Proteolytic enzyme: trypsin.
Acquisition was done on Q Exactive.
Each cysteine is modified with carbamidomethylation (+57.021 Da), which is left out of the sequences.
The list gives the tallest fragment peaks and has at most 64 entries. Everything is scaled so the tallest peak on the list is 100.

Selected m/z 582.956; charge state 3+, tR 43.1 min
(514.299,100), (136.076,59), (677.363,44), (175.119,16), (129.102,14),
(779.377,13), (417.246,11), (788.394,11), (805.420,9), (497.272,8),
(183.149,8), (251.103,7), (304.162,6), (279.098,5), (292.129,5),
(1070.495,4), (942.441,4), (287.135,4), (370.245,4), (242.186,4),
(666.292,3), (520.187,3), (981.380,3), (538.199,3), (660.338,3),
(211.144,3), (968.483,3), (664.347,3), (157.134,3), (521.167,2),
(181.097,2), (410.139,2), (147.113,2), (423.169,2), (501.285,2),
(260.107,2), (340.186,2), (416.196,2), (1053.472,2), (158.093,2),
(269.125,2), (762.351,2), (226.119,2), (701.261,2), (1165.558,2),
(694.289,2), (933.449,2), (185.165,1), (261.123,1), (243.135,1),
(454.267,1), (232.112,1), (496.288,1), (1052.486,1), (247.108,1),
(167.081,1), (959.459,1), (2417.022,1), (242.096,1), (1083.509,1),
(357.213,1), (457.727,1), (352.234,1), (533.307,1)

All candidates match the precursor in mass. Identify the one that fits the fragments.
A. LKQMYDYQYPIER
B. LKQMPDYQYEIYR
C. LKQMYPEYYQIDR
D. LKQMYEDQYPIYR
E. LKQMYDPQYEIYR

Best fit: A

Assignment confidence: fairly high, 95%
Interpreted peaks: y4 = 514.299; immonium Y = 136.076; y5 = 677.363; y1 = 175.119; b6 = 779.377; y3 = 417.246; y6-NH3 = 788.394; y6 = 805.420; y4-NH3 = 497.272; internal PI-CO = 183.149; internal YD-CO = 251.103; y2 = 304.162; internal YD = 279.098; internal YQ = 292.129; b8 = 1070.495; b7 = 942.441; y2-NH3 = 287.135; b3 = 370.245; b2 = 242.186; internal QMYD = 538.199; y5-NH3 = 660.338; internal PI = 211.144; y7 = 968.483; b5 = 664.347; internal MYD = 410.139; internal QMY = 423.169; b4 = 501.285; internal QM = 260.107; internal PIE = 340.186; b8-NH3 = 1053.472; y1-NH3 = 158.093; b6-NH3 = 762.351; internal YP = 261.123; internal IE = 243.135; internal QM-CO = 232.112; y4-H2O = 496.288; b8-H2O = 1052.486; y8 = 1083.509; b3-H2O = 352.234